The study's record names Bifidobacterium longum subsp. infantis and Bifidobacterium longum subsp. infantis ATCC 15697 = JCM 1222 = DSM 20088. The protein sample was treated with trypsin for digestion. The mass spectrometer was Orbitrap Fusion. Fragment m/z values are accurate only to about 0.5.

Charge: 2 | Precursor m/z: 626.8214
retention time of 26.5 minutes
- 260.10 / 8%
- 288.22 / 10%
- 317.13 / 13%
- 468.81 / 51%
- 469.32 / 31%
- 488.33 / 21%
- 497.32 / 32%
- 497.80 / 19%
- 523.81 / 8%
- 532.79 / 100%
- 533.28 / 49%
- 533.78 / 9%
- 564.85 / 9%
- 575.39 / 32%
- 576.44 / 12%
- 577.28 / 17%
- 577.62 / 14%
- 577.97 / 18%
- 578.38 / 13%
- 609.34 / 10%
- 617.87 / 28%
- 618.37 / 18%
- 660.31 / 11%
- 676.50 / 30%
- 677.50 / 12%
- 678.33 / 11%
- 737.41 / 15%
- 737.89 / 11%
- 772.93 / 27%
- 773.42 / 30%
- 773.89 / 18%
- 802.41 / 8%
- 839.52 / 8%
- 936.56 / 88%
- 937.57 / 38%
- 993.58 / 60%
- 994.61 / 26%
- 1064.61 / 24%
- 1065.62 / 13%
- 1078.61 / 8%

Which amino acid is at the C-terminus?
Arginine (R)

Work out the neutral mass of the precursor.
1251.628 Da, i.e. (m/z − 1.00728) × 2.

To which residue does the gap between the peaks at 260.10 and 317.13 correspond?
It works out to 57.03, which fits glycine (G) (residue mass 57.02).

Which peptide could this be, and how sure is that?
1. GMAGPYTSSIIR - 99%

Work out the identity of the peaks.
260.10  b3
288.22  y2
317.13  b4
468.81  y8++
488.33  y4
497.32  y9++
523.81  y10-H2O++
532.79  y10++
575.39  y5
576.44  y5 isotope
577.28  b6
617.87  parent-H2O++
660.31  b7-H2O
676.50  y6
677.50  y6 isotope
678.33  b7
737.41  a8
839.52  y7
936.56  y8
937.57  y8 isotope
993.58  y9
994.61  y9 isotope
1064.61  y10
1065.62  y10 isotope
1078.61  b11

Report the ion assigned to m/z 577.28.
The annotation at m/z 577.28 is b6, which stands for the first 6 residues (GMAGPY), charge 1+.

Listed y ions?
y2, y4, y5, y6, y7, y8, y9 and y10.

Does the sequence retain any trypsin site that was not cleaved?
There are none.

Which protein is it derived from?
ATP synthase gamma chain (atpG, B7GTZ2, Bifidobacterium longum), residues 86 to 97.